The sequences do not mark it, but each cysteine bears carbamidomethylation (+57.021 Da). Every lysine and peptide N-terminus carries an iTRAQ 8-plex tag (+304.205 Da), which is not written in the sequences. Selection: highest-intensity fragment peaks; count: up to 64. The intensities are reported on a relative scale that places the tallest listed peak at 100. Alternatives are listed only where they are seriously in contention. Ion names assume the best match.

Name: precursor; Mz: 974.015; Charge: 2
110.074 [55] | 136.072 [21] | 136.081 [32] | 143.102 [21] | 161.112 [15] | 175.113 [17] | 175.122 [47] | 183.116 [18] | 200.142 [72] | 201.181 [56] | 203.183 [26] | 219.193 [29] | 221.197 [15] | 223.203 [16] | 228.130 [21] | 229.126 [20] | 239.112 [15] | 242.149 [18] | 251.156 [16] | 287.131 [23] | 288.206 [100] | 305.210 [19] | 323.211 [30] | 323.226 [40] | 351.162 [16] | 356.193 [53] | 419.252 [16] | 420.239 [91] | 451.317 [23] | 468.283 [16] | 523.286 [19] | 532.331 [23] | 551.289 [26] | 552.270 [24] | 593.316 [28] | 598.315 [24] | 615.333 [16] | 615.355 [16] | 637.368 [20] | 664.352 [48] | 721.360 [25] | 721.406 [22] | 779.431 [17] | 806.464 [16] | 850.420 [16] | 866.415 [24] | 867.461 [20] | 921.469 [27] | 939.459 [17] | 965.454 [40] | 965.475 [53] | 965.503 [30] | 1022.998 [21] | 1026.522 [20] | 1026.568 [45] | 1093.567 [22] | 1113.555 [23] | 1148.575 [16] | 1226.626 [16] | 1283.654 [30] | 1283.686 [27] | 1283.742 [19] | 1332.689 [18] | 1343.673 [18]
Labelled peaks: 175.122 y(1), 615.355 y(5), 1026.568 y(9), 1283.686 y(12), 420.239 b(1), 551.289 b(2), 664.352 b(3), 1332.689 b(10), 287.131 y(2)-NH3, 598.315 y(5)-NH3, 523.286 a(2), 965.503 parent-NH3++
Top candidate: DMLGISPQSVPTLER - 0.90
Mods: only the fixed ones | Calculated mass: 1946.0450 Da | Matched intensity: 23% | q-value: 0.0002 | Species: Arachis hypogaea | Neutral mass: 1946.015 Da | Order taken from the database: G4-S6, P7-V10, P11-E14

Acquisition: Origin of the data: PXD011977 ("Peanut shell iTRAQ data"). Material from Arachis hypogaea was analysed. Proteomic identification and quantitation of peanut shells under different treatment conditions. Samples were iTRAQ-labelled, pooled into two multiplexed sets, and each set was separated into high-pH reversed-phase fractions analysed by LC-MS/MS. The sample: run type: fraction series; material: shell; extract: high-pH reversed-phase peptide fraction; itraq channels: mixed treatment conditions. The proteins were cleaved with trypsin. The mass spectrometer used for acquisition was TripleTOF 5600.